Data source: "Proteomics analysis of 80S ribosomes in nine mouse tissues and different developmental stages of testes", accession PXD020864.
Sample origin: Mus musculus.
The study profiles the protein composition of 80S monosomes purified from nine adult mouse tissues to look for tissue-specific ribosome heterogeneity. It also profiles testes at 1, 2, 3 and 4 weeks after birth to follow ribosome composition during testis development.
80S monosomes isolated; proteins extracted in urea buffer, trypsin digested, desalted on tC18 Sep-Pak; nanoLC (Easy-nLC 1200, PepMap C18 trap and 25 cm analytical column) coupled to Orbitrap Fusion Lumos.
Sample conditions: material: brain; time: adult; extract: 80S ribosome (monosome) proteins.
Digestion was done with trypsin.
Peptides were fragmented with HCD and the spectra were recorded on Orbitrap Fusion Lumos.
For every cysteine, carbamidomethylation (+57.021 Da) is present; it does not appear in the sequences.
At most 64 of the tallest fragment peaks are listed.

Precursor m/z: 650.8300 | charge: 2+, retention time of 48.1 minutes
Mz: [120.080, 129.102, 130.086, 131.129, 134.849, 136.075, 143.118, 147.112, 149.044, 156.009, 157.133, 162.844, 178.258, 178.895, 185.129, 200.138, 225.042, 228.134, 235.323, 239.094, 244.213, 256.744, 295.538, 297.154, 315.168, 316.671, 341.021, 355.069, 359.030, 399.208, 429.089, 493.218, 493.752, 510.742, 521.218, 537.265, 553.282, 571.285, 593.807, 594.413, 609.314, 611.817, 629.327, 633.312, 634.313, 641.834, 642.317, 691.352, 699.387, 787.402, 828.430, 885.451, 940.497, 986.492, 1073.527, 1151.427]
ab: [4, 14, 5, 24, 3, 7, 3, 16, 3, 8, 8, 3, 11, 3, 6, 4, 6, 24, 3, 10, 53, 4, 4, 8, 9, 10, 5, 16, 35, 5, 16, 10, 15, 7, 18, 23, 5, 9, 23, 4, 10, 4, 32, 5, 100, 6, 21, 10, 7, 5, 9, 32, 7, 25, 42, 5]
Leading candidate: [+43.0058]-ALSTGEKGFGYK 80%; else none of these 20%
Assigned peaks: 120.080 (imm. F); 129.102 (y1-H2O); 130.086 (y1-NH3); 136.075 (imm. Y); 147.112 (y1); 200.138 (a2); 228.134 (b2); 297.154 (b3-H2O); 315.168 (b3); 493.752 (y9++); 537.265 (y10++); 571.285 (y5); 593.807 (y11++); 641.834 (parent-H2O++); 642.317 (parent-NH3++); 699.387 (y6); 787.402 (b8); 828.430 (y7); 885.451 (y8); 986.492 (y9); 1073.527 (y10)